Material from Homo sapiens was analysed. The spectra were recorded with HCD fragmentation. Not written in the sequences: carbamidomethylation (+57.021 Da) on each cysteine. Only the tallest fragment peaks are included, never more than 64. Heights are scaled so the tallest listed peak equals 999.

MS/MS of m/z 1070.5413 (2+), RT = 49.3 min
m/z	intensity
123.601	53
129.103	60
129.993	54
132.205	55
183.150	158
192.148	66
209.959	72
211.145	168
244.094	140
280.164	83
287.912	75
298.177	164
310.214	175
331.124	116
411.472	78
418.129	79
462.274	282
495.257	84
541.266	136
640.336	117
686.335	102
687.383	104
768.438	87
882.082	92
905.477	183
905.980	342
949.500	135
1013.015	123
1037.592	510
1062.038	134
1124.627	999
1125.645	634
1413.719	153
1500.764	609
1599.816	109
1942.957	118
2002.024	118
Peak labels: 462.274 = y_4, 687.383 = y_6, 1037.592 = y_9, 1124.627 = y_10, 1413.719 = y_13, 1500.764 = y_14, 1599.816 = y_15, 905.477 = y_17^2, 1013.015 = y_19^2, 244.094 = b_2, 331.124 = b_3, 541.266 = b_5, 640.336 = b_6, 129.103 = y_1-H2O, 1062.038 = parent-NH3^2, 183.150 = int PL-CO, 211.145 = int PL, 298.177 = int SPL, 310.214 = int PLV, 905.980 = y_17^2 13C
Potential peptides: {"DQSPLVSSSDSPPRPQPAFK": 0.99}
Modified residues: none
Molecular formula: C93H146N26O32
Precursor mass error: +3.9 ppm
Share of listed intensity explained: 71%
Bonds covered: 10 of 19
Species: Homo sapiens
Order not shown by the fragments: P4-L5, S8-D10, P12-R14, P15-Q16, P17-K20